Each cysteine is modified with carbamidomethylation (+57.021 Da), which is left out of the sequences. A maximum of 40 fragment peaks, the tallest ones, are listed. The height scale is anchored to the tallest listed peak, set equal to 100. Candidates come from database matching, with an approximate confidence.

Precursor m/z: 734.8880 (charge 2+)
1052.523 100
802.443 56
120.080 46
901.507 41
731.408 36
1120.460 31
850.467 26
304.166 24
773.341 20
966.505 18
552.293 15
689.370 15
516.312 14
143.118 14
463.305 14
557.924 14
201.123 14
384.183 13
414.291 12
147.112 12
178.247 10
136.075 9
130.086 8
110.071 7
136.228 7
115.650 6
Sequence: VGFISDGQIELYK
Confidence: high
Also possible: none
Mods: none
Chemical formula: C68H105N15O21
Calculated monoisotopic mass: 1467.7609 Da
Error: +0.3 ppm
Explained intensity: 41%
Observed mass: 1467.761 Da
Interpreted peaks:
* 1052.523 = y(9)
* 120.080 = Imm-F
* 850.467 = y(7)
* 304.166 = b(3)
* 201.123 = internal-IS
* 147.112 = y(1)
* 136.075 = Imm-Y
* 130.086 = y(1)-NH3

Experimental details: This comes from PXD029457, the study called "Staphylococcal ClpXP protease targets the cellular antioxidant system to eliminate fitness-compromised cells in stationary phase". Taxon: Staphylococcus aureus. Proteolytic enzyme: trypsin. MS/MS acquired on Orbitrap Fusion Lumos.